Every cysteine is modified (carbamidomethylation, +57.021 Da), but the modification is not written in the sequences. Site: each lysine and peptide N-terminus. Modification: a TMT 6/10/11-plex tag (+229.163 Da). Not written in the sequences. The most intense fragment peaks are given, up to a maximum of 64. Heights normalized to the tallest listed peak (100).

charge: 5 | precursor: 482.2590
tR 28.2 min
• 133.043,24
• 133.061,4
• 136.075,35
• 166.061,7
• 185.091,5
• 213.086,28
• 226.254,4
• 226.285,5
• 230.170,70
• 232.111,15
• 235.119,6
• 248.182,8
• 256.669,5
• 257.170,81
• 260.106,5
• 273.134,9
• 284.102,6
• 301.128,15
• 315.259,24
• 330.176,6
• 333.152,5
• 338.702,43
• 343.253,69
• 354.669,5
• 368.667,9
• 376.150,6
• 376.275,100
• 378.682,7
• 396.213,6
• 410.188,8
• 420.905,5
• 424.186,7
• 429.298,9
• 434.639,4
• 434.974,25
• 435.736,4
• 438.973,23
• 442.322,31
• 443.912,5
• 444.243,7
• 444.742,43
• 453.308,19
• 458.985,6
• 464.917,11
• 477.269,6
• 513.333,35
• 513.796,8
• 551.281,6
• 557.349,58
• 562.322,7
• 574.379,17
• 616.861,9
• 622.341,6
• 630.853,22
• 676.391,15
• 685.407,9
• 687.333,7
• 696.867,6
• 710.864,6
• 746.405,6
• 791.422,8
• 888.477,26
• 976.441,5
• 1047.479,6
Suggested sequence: IVDQANRPHCVPDYHK, probability 99%
Modified residues: only the fixed ones
Monoisotopic mass: 2406.2632 Da
Backbone bonds with an ion: 14 of 15
Taxon: Homo sapiens
Precursor neutral mass: 2406.259 Da
Order not fixed by the main ion series: N6-R7
Ion assignments: 133.043 imm. C(cam) | 136.075 imm. Y | 185.091 PD-CO internal | 213.086 PD internal | 230.170 intact tag | 232.111 CV-CO internal | 235.119 PH internal | 257.170 y2^2+ | 260.106 CV internal | 273.134 YH-CO internal | 301.128 YH internal | 315.259 a1 | 338.702 y3^2+ | 343.253 b1 | 376.150 PDY internal | 376.275 y1 | 396.213 y4^2+ | 420.905 b9^3+ | 435.736 y5-H2O^2+ | 442.322 b2 | 444.742 y5^2+ | 513.333 y2 | 513.796 b7^2+ | 551.281 y11^3+ | 557.349 b3 | 562.322 b8^2+ | 622.341 b9-NH3^2+ | 630.853 b9^2+ | 676.391 y3 | 685.407 b4 | 710.864 b10^2+ | 791.422 y4 | 888.477 y5

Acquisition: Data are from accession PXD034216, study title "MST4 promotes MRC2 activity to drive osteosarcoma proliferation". The biological material was derived from Homo sapiens. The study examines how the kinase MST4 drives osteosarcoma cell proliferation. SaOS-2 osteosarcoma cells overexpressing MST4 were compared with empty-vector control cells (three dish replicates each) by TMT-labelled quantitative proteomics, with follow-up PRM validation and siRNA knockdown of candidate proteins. The sample: strain: SaOS-2; material: osteosarcoma cells; tmt mix: MST4 overexpression and empty vector control, three replicates each. Proteins were proteolysed with trypsin. Instrument used: Orbitrap Fusion. Fragmentation used: HCD.